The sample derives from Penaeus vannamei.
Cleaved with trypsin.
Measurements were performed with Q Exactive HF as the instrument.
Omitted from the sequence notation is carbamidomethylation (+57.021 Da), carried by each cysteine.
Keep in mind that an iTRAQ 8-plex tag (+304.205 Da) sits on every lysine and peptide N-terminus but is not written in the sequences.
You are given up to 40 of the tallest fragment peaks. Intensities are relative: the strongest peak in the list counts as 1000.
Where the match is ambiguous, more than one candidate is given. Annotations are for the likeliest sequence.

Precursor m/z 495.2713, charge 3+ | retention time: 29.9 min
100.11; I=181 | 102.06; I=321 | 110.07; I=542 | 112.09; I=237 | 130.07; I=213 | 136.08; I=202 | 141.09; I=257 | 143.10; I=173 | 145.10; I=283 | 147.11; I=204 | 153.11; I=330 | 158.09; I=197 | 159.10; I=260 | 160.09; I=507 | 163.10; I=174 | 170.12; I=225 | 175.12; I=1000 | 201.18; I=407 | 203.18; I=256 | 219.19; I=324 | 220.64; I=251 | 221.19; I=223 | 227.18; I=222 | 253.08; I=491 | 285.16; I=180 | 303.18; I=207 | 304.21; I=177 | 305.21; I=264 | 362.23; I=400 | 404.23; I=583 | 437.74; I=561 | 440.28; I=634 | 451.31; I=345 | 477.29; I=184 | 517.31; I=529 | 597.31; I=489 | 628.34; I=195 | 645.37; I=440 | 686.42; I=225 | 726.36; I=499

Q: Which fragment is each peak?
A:
102.06 imm(E)
112.09 imm(R-NH3)
136.08 imm(Y)
158.09 y1-NH3
175.12 y1
303.18 y3
404.23 y4
440.28 a1
517.31 y5
597.31 b2
628.34 y6-NH3
645.37 y6
726.36 b3

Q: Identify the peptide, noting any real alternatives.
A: YEELQITAGR
How sure: confident

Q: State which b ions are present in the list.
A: b2 and b3.

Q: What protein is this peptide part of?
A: Keratin, type II cytoskeletal 6B (KRT6B, P04259, Homo sapiens), residues 360 to 369; it is shared, with other genes numbering 1.

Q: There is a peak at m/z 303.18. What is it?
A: Peak m/z 303.18 -> y3: the last 3 residues (AGR), charge 1+.

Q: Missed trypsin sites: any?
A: No.